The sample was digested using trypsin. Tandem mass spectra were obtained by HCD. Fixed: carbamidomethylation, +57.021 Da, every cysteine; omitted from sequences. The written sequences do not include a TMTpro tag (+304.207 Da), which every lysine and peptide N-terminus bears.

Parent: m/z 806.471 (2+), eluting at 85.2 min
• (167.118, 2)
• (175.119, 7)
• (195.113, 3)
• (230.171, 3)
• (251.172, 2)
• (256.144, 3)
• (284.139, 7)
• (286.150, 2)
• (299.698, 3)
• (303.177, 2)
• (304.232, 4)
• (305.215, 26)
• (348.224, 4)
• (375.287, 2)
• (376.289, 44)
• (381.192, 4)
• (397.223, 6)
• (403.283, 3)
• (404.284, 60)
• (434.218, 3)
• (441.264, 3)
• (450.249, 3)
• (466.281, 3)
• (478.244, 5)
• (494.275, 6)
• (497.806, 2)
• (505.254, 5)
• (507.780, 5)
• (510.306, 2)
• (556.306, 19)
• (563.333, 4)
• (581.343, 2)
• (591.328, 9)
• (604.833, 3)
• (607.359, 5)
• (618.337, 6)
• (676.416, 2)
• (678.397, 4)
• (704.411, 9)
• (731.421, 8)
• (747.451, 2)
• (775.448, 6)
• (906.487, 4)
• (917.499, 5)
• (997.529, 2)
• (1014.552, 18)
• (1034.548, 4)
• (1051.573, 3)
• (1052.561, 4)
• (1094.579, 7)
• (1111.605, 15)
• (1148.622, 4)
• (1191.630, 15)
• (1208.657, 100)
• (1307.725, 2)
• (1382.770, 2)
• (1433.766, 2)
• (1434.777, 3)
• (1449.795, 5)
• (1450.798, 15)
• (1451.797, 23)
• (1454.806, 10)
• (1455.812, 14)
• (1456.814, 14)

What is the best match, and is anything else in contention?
{"VPPPWLIAMQR": "confident"}

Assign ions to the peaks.
- 167.118: internal PP-CO
- 175.119: y(1)+
- 195.113: internal PP
- 256.144: internal PW-CO
- 284.139: internal PW
- 286.150: y(2)-NH3+
- 303.177: y(2)+
- 305.215: whole tag
- 376.289: a(1)+
- 381.192: internal PPW
- 397.223: internal PWL
- 404.284: b(1)+
- 434.218: y(3)+
- 478.244: internal PPPW
- 494.275: internal PPWL
- 505.254: y(4)+
- 507.780: y(8)++
- 510.306: internal PWLI
- 556.306: y(9)++
- 581.343: internal PWLIA
- 591.328: internal PPPWL
- 604.833: y(10)++
- 607.359: internal PPWLI
- 618.337: y(5)+
- 678.397: internal PPWLIA
- 704.411: internal PPPWLI
- 731.421: y(6)+
- 917.499: y(7)+
- 997.529: y(8)-NH3+
- 1014.552: y(8)+
- 1094.579: y(9)-NH3+
- 1111.605: y(9)+
- 1191.630: y(10)-NH3+
- 1208.657: y(10)+

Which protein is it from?
Splicing factor 3B subunit 2 (SF3B2, Q13435), residues 628 to 638.

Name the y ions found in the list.
y1, y2, y3, y4, y5, y6, y7, y8, y9 and y10.

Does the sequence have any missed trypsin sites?
No site was missed.